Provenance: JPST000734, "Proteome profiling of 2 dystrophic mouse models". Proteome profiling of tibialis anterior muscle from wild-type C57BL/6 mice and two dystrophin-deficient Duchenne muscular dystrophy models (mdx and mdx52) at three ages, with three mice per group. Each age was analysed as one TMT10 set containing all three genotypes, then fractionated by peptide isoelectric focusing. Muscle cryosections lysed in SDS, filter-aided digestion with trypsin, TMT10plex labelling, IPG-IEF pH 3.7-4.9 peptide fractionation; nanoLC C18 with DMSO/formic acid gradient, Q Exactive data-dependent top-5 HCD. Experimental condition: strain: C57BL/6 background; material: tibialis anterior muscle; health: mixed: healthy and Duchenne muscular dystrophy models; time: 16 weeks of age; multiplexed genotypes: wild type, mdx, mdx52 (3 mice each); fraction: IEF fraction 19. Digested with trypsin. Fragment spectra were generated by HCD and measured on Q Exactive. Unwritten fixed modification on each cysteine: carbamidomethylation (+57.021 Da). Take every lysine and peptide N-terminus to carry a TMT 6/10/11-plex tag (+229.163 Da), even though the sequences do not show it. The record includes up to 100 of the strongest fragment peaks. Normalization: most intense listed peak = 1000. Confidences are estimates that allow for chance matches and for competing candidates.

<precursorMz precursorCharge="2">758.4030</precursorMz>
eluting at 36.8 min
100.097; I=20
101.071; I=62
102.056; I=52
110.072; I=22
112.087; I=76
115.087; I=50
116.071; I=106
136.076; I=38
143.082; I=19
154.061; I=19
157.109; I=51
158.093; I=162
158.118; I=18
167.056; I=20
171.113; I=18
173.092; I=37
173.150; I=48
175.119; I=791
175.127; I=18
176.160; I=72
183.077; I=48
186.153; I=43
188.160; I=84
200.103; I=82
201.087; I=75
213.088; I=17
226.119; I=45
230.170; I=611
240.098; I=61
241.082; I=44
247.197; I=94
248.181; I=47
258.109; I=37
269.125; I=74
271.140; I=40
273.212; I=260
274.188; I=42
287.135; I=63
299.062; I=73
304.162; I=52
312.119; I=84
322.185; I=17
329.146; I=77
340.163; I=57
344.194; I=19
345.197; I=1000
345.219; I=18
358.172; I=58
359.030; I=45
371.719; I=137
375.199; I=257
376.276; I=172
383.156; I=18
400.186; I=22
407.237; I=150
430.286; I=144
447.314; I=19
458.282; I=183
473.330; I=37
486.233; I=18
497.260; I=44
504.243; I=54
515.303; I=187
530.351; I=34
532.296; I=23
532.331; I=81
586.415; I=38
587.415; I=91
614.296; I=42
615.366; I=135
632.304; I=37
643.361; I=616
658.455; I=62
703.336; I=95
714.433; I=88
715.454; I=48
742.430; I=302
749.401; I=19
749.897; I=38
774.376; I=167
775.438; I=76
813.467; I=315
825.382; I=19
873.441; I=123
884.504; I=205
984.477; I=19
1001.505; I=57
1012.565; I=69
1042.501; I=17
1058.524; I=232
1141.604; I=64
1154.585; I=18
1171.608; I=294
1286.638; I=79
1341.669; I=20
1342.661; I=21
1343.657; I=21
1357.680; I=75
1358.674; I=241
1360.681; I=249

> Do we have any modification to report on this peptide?
Negative.

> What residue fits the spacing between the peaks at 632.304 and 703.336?
Between the peaks lies a gap of 71.032, matching alanine (A), for which the residue mass is 71.037.

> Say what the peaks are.
| m/z | ion |
|---|---|
| 175.119 | y(1) +R |
| 304.162 | y(2) +E |
| 375.199 | y(3) +A |
| 504.243 | y(4) +E |
| 632.304 | y(5) +Q |
| 703.336 | y(6) +A |
| 774.376 | y(7) +A |
| 873.441 | y(8) +V |
| 1001.505 | y(9) +Q |
| 1058.524 | y(10) +G |
| 1171.608 | y(11) +L |
| 345.197 | b(1) +D |
| 458.282 | b(2) +L |
| 515.303 | b(3) +G |
| 643.361 | b(4) +Q |
| 742.430 | b(5) +V |
| 813.467 | b(6) +A |
| 884.504 | b(7) +A |
| 1012.565 | b(8) +Q |
| 1141.604 | b(9) +E |
| 157.109 | y(1)-H2O |
| 158.093 | y(1)-NH3 |
| 287.135 | y(2)-NH3 |
| 358.172 | y(3)-NH3 |
| 486.233 | y(4)-H2O |
| 984.477 | y(9)-NH3 |
| 1154.585 | y(11)-NH3 |
| 430.286 | a(2) |
| 615.366 | a(4) |
| 714.433 | a(5) |
| 749.401 | precursor-H2O^2 |
| 115.087 | internal AA-CO |
| 143.082 | internal AA |
| 171.113 | internal LG |
| 173.092 | internal EA-CO |
| 183.077 | internal EA-H2O |
| 200.103 | internal AQ |
| 201.087 | internal EA |
| 240.098 | internal QE-H2O |
| 258.109 | internal QE |
| 271.140 | internal AAQ |
| 329.146 | internal AQE |
| 400.186 | internal AAQE |
| 101.071 | Imm-Q |
| 102.056 | Imm-E |
| 112.087 | Imm-R-NH3 |
| 230.170 | whole tag |

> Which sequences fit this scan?
DLGQVAAQEAER
Estimated probability: 99%

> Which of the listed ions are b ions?
b1, b2, b3, b4, b5, b6, b7, b8 and b9.

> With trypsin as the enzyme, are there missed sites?
It has none.